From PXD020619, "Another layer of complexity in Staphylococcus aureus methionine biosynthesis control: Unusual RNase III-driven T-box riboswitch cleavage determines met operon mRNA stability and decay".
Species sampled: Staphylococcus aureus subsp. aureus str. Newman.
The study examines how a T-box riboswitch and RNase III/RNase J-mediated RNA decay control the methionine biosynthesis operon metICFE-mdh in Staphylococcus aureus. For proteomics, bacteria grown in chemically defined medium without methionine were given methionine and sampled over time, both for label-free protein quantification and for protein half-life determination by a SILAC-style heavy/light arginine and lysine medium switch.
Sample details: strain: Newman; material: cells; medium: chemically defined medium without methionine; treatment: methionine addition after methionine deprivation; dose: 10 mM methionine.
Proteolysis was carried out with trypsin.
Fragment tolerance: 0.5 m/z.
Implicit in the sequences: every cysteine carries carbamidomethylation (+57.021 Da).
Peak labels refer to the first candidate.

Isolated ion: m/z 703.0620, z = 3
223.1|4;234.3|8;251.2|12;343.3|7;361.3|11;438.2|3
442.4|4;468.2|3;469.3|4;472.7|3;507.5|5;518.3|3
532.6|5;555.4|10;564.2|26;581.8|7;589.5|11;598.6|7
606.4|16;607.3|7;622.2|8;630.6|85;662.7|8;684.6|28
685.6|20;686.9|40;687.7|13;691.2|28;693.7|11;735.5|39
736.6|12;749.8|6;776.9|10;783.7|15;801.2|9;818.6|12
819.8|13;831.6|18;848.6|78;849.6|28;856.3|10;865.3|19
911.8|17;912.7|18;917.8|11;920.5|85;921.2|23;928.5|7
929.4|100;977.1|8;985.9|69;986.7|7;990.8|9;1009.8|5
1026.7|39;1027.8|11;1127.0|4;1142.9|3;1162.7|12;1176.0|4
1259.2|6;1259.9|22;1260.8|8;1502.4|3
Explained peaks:
mz,ion
234.3,b2-17
343.3,y3
361.3,b3-18
442.4,y4
507.5,b4
532.6,b9-18^2
555.4,y5
589.5,b5-17 or b10-18^2
598.6,b10^2
606.4,b5
607.3,b5+i
630.6,y11^2
684.6,y6
686.9,y12^2
735.5,b6
736.6,b6+i
783.7,y7
801.2,y14^2
831.6,b7-17
848.6,b7
849.6,b7+i
856.3,y15-18^2
865.3,y15^2
912.7,y8
917.8,b16-18^2
929.4,y16^2
985.9,y17^2
1026.7,y9
1027.8,y9+i
1162.7,y10
1259.9,y11
1260.8,y11+i
ID: HLQQVELPK[Label:13C(6)15N(2)]NEVEIVSTK[Label:13C(6)15N(2)] - very strong
Modified residues: a heavy SILAC label on K9 and a heavy SILAC label on K18
Calculated mass: 2106.1656 Da
Explained intensity: 67%
Bonds covered: 15 of 17
Protein match: Carbamoyl phosphate synthase small chain (carA, P63729)
Residues: 145-162
Measured neutral mass: 2106.164 Da
Order not fixed by the main ion series: S16-K18